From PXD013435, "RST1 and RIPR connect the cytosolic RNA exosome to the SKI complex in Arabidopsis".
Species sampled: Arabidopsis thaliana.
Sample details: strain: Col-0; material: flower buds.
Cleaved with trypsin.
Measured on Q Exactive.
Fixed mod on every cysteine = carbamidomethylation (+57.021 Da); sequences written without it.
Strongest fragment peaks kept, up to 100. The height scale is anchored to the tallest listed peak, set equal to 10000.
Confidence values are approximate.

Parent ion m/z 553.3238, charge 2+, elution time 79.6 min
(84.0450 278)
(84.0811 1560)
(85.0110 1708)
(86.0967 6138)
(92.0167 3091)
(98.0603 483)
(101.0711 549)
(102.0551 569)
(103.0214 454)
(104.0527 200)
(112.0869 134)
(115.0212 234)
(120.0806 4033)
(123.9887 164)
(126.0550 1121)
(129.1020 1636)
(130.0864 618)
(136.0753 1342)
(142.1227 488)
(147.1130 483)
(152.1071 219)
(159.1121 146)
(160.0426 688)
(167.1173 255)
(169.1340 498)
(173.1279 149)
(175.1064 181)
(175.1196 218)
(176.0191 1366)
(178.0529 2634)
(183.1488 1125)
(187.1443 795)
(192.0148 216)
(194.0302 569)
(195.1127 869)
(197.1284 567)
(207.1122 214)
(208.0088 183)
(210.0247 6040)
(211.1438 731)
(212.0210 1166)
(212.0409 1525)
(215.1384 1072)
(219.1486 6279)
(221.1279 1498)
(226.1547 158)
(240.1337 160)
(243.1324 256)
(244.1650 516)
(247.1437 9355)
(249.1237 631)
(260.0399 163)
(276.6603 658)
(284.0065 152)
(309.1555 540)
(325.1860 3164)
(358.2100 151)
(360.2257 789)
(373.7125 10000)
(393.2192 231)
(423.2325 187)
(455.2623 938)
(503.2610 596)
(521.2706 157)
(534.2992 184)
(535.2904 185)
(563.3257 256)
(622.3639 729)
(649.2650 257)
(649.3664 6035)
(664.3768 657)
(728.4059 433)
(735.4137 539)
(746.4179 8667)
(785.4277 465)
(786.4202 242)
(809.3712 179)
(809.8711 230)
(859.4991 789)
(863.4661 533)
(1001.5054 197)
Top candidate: VFLPPPPNPK 0.99
Mass error: -0.1 ppm | Explained intensity: 64% | Backbone bonds with an ion: 8 of 9
Peak assignments: 84.0811 K-NH3 immonium; 86.0967 L/I immonium; 120.0806 F immonium; 129.1020 y1-H2O; 130.0864 y1-NH3; 147.1130 y1; 167.1173 int(PP-CO); 183.1488 int(LP-CO); 195.1127 int(PP); 211.1438 int(LP); 219.1486 a2; 226.1547 y2-H2O; 244.1650 y2; 247.1437 b2; 276.6603 y5²⁺; 309.1555 int(PPN); 325.1860 y6²⁺; 358.2100 y3; 360.2257 b3; 373.7125 y7²⁺; 455.2623 y4; 503.2610 int(PPPPN); 535.2904 y5-NH3; 649.3664 y6; 746.4179 y7; 859.4991 y8